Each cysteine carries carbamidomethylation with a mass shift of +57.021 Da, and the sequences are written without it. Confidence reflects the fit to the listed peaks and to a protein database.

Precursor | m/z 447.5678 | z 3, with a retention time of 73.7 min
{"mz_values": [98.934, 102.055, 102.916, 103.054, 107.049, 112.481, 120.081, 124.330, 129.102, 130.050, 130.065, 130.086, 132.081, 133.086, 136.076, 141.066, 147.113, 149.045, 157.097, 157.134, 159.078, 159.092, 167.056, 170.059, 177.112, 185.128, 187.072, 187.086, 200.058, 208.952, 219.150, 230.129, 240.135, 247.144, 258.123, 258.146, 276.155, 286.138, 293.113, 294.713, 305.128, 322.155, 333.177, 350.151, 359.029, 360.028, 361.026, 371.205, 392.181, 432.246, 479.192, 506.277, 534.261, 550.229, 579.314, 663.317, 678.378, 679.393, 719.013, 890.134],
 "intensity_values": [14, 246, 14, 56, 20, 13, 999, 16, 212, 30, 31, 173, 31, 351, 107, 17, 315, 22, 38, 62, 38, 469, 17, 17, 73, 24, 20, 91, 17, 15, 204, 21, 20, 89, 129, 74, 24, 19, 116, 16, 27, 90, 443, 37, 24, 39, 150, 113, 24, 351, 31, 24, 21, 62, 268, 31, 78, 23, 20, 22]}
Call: IAWYEVFVGEK
Conf.: very high
Modifications: none
Calculated mass: 1339.6812 Da
Error: +0.2 ppm
Matched intensity: 80%
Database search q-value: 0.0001
Source protein: Isocitrate dehydrogenase [NADP] (icd, P56063)
Location: 66-76
Precursor neutral mass: 1339.682 Da
Assigned peaks:
y1 +K: 147.113
y2 +E: 276.155
y3 +G: 333.177
y4 +V: 432.246
y5 +F: 579.314
y6 +V: 678.378
b2 +IA: 185.128
b3 +W: 371.205
b5 +YE: 663.317
y1-H2O: 129.102
y1-NH3: 130.086
y2-H2O: 258.146
a2: 157.134
internal-VG: 157.097
internal-GE-CO: 159.078
internal-GE: 187.072
internal-VF-CO: 219.150
internal-AW-CO: 230.129
internal-VF: 247.144
internal-AW: 258.123
internal-VGE: 286.138
internal-YE: 293.113
internal-WY-CO: 322.155
internal-WY: 350.151
internal-YEV: 392.181
internal-WYE: 479.192
internal-AWYE: 550.229
Imm-E: 102.055
Imm-F: 120.081
Imm-Y: 136.076
Imm-W: 159.092

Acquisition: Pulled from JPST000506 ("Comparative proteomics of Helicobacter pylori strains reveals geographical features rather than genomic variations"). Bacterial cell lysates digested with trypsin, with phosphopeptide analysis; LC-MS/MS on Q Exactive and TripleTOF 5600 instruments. Proteins were digested with trypsin.